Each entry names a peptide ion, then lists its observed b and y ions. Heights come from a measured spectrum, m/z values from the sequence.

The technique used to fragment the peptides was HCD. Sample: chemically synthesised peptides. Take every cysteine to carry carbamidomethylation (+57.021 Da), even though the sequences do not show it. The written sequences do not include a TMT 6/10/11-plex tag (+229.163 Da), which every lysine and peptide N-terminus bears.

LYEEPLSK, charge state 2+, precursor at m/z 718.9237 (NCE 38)
BEGIN PEAKS
673.44 1000 y4+
376.28 960 y1+
343.25 660 b1+
764.40 590 b4+
635.36 420 b3+
463.31 400 y2+
1094.59 290 y7+
802.49 270 y5+
506.32 230 b2+
931.53 140 y6+
974.54 120 b6+
576.39 110 y3+
861.46 80 b5+
END PEAKS

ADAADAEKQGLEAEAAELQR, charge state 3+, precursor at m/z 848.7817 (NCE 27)
BEGIN PEAKS
673.34 1000 b5+
416.23 780 b2+
936.50 550 y15++
679.87 490 b9++
175.12 410 y1+
829.44 380 b12++
616.34 320 y5+
836.46 320 y13++
1065.04 310 b17++
764.92 300 b11++
615.84 290 b8++
687.38 290 y6+
708.38 220 b10++
301.21 210 b1+
929.48 170 b14++
887.46 160 y8+
487.27 140 b3+
873.42 140 b7+
864.96 90 b13++
965.00 90 b15++
303.18 80 y2+
816.42 70 y7+
1122.57 60 y19++
545.30 50 y4+
744.37 50 b6+
1000.52 50 b16++
1016.50 50 y9+
1185.61 40 b19++
1029.54 30 y17++
1121.58 20 b18++
END PEAKS

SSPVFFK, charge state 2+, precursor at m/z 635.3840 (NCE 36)
BEGIN PEAKS
866.53 1000 y5+
404.23 740 b2+
670.41 580 y3+
317.20 490 b1+
523.34 490 y2+
600.36 490 b4+
376.28 460 y1+
747.42 400 b5+
953.57 340 y6+
894.49 200 b6+
769.48 120 y4+
501.29 30 b3+
END PEAKS

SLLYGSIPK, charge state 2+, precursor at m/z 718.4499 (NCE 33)
BEGIN PEAKS
473.33 1000 y2+
543.37 340 b3+
430.29 290 b2+
317.20 200 b1+
730.47 170 y5+
706.43 140 b4+
850.49 120 b6+
893.53 120 y6+
963.57 120 b7+
376.28 60 y1+
586.41 50 y3+
763.46 50 b5+
1006.61 50 y7+
673.44 40 y4+
1119.70 20 y8+
END PEAKS

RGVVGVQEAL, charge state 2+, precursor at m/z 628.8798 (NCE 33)
BEGIN PEAKS
527.81 1000 b8++
563.33 590 b9++
463.29 350 b7++
797.52 110 b6+
203.14 100 y2+
925.58 90 b7+
132.10 80 y1+
1054.62 70 b8+
641.43 60 b4+
399.26 50 b6++
698.45 40 b5+
349.73 30 b5++
386.27 30 b1+
542.36 30 b3+
332.18 20 y3+
460.24 20 y4+
1125.66 20 b9+
END PEAKS

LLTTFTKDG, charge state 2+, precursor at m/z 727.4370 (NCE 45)
BEGIN PEAKS
343.25 1000 b1+
456.34 310 b2+
557.39 180 b3+
649.37 110 y4+
548.32 100 y3+
658.43 100 b4+
796.44 70 y5+
897.49 40 y6+
998.54 40 y7+
805.50 30 b5+
1111.62 20 y8+
906.55 10 b6+
END PEAKS

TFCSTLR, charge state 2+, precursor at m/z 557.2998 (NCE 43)
BEGIN PEAKS
175.12 1000 y1+
331.22 300 b1+
478.29 250 b2+
638.32 200 b3+
725.35 180 b4+
826.40 130 b5+
783.38 110 y6+
288.20 100 y2+
476.28 80 y4+
636.31 80 y5+
389.25 50 y3+
END PEAKS

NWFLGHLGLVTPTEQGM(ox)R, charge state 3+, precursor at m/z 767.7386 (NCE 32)
BEGIN PEAKS
577.82 1000 b8++
492.77 880 b6++
634.36 540 b9++
847.47 420 b5+
549.31 320 b7++
834.38 280 y7+
683.90 230 b10++
935.43 200 y8+
1204.60 140 y11+
790.44 120 b4+
1034.49 120 y9+
734.42 90 b11++
677.36 80 b3+
984.53 70 b6+
417.69 40 y7++
507.23 30 y4+
530.29 30 b2+
1147.58 30 y10+
1317.68 30 y12+
175.12 20 y1+
344.21 20 b1+
468.22 20 y8++
727.87 20 y13++
737.32 20 y6+
636.28 10 y5+
1097.61 10 b7+
END PEAKS